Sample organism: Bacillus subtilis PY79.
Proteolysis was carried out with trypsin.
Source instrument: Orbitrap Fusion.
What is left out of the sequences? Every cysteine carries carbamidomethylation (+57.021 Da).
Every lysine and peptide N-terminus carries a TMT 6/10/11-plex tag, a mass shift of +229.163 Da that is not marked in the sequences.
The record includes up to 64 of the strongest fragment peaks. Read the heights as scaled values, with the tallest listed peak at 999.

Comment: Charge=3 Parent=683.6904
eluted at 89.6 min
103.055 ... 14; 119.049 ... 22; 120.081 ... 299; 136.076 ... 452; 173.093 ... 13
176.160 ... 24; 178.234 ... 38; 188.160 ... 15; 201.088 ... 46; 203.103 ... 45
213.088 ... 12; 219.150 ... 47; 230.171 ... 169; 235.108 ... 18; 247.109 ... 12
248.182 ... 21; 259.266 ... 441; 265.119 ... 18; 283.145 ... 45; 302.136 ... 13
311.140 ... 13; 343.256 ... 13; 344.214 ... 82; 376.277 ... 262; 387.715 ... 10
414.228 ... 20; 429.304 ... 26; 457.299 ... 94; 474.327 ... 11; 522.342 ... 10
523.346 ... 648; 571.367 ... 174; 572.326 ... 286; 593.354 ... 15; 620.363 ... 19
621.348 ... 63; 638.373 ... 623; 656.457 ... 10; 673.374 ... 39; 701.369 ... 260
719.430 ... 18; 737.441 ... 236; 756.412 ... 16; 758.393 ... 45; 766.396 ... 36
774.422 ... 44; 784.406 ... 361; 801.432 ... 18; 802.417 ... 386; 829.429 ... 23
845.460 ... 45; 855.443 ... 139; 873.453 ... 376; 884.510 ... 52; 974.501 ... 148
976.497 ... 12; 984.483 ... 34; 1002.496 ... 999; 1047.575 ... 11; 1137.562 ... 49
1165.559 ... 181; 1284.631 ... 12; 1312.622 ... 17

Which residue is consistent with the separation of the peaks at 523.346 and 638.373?
gap=115.027; residue=asparagine (N) with deamidation; residue mass=115.027

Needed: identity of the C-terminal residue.
Lysine, symbol K.

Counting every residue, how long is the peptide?
Residue count: 13.

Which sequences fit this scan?
NIDETAEYFVN[Deamidated]FK
Reliability: very high
Lower-ranked matches: -

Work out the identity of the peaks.
120.081 -> imm. F; 136.076 -> imm. Y; 173.093 -> internal TA; 201.088 -> internal AE; 230.171 -> cleaved tag; 283.145 -> internal YF-28; 302.136 -> internal ETA; 311.140 -> internal YF; 344.214 -> b1; 376.277 -> y1; 429.304 -> a2; 457.299 -> b2; 523.346 -> y2; 572.326 -> b3; 620.363 -> y3-18; 621.348 -> y3-17; 638.373 -> y3; 673.374 -> a4; 701.369 -> b4; 719.430 -> y4-18; 737.441 -> y4; 774.422 -> a5; 784.406 -> b5-18; 802.417 -> b5; 845.460 -> a6; 855.443 -> b6-18; 873.453 -> b6; 884.510 -> y5; 974.501 -> a7; 984.483 -> b7-18; 1002.496 -> b7; 1047.575 -> y6; 1137.562 -> a8; 1165.559 -> b8; 1284.631 -> a9; 1312.622 -> b9